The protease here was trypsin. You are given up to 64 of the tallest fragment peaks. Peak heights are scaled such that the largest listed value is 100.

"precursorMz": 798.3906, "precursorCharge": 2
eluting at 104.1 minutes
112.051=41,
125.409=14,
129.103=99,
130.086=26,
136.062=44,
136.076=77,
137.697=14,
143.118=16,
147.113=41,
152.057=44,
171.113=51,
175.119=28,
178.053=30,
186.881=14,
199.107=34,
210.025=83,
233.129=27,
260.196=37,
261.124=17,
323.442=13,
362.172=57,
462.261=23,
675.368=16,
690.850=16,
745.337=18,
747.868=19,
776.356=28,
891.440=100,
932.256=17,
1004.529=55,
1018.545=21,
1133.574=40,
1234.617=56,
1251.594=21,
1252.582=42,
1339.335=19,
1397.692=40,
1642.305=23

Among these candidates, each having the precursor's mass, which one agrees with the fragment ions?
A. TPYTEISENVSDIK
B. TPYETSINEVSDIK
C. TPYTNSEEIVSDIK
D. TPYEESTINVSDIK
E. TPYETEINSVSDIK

A - TPYTEISENVSDIK.

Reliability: almost certain
Fragment matches: 891.44 y8, 129.10 y1-H2O, 136.08 imm(Y), 362.17 b3, 1234.62 y11, 1004.53 y9, 171.11 a2, 147.11 y1, 1133.57 y10, 1397.69 y12, 260.20 y2, 199.11 b2, 233.13 internal-PY-CO, 130.09 y1-NH3, 462.26 y4, 747.87 y13 2+, 261.12 internal-PY, 675.37 y6